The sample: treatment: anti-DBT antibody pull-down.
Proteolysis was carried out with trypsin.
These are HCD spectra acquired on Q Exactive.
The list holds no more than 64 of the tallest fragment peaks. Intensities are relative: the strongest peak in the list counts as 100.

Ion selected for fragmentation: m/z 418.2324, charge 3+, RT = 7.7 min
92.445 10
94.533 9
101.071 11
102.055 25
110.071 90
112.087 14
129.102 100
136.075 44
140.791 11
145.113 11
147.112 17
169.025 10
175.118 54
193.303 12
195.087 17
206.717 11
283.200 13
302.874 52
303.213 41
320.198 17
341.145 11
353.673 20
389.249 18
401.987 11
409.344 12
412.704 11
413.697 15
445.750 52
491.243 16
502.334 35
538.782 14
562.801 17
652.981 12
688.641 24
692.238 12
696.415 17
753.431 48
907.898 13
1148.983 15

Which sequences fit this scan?
KAYHGGHLTIR, probability 0.99

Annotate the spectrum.
110.071 (immonium H) | 112.087 (immonium R-NH3) | 136.075 (immonium Y) | 175.118 (y1) | 195.087 (internal HG) | 320.198 (y5^2) | 389.249 (y3) | 445.750 (y8^2) | 502.334 (y4) | 562.801 (y10^2) | 696.415 (y6) | 753.431 (y7)

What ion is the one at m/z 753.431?
m/z 753.431 is labelled y7, which refers to the last 7 residues (GGHLTIR), charge 1+.

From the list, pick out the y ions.
y1, y3, y4, y5, y6, y7, y8 and y10.

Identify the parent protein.
Small ribosomal subunit protein bS16m (Mrps16, Q9CPX7), residues 10 to 20.

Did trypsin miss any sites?
missed=1; after K1.